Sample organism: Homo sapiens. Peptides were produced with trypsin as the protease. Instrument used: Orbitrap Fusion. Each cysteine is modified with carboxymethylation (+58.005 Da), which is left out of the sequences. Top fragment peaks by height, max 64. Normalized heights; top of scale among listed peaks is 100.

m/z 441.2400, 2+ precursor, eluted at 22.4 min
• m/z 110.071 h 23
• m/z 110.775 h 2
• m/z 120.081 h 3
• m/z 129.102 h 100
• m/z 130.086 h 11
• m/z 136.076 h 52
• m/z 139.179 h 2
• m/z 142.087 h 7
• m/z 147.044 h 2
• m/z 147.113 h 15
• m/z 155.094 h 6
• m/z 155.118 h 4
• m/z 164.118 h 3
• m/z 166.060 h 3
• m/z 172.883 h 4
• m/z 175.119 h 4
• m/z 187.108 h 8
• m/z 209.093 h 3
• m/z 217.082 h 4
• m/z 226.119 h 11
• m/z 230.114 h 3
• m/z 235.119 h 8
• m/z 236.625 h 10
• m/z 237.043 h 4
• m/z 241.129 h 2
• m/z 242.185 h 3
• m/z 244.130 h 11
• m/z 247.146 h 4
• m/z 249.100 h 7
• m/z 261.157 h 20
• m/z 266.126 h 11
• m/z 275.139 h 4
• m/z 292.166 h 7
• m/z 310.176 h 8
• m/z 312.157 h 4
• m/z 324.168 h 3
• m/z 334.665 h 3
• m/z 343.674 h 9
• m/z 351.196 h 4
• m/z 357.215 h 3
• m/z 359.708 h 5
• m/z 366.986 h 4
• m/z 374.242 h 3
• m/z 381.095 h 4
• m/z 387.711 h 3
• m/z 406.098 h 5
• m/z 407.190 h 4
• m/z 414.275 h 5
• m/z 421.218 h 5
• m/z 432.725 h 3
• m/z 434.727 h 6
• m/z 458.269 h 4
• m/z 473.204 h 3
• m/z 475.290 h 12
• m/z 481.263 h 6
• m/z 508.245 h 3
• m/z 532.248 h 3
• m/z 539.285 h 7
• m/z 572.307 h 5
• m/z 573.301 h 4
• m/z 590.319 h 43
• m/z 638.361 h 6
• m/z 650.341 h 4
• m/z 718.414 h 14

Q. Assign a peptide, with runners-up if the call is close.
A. YKDTINK
Reliability: 0.99

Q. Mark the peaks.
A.
* 129.102 = y1-H2O
* 136.076 = Imm-Y
* 590.319 = y5
* 261.157 = y2
* 147.113 = y1
* 718.414 = y6
* 475.290 = y4
* 130.086 = y1-NH3
* 244.130 = y2-NH3
* 292.166 = b2
* 359.708 = y6^2
* 572.307 = y5-H2O
* 275.139 = b2-NH3
* 351.196 = y6-NH3^2
* 407.190 = b3
* 573.301 = y5-NH3
* 217.082 = internal-DT
* 458.269 = y4-NH3
* 357.215 = y3-NH3
* 374.242 = y3
* 508.245 = b4
* 432.725 = parent-NH3^2

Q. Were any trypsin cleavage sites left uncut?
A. After K2; 1 in total.